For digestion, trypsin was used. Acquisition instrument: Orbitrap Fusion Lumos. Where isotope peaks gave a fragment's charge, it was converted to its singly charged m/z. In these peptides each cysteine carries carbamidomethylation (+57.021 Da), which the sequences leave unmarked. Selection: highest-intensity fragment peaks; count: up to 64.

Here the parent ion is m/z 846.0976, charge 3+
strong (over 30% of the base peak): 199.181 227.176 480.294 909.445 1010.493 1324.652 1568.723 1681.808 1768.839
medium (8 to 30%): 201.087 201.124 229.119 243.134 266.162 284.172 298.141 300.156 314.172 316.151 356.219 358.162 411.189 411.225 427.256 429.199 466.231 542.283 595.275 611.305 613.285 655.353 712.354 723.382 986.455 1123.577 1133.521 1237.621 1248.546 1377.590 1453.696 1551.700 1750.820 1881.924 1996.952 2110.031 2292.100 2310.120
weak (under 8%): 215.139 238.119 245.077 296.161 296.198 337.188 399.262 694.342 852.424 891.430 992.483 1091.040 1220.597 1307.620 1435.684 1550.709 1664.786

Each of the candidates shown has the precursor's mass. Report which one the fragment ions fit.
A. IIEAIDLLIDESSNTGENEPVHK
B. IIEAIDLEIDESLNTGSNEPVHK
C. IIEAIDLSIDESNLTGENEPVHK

Selected: C, IIEAIDLSIDESNLTGENEPVHK.

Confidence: 99%
Marked peaks:
ion	m/z
a2	199.181
internal EA	201.087
internal LS	201.124
internal LT	215.139
b2	227.176
internal ID	229.119
internal IE	243.134
internal DE	245.077
y2-H2O	266.162
y2	284.172
internal IEA-H2O	296.161
internal DLS-H2O	298.141
internal AID	300.156
internal IEA	314.172
internal DLS	316.151
b3	356.219
internal IDE	358.162
a4	399.262
b4	427.256
internal EAID	429.199
y4	480.294
y6	723.382
y7	852.424
y8-H2O	891.430
y8	909.445
y9-H2O	992.483
y9	1010.493
y20++	1091.040
y10	1123.577
y11-NH3	1220.597
y11	1237.621
y12-NH3	1307.620
y12	1324.652
y13-H2O	1435.684
y13	1453.696
y14-H2O	1550.709
y14-NH3	1551.700
y14	1568.723
y15-NH3	1664.786
y15	1681.808
y16-H2O	1750.820
y16	1768.839
y17	1881.924
y18	1996.952
y19	2110.031
y21-H2O	2292.100
y21	2310.120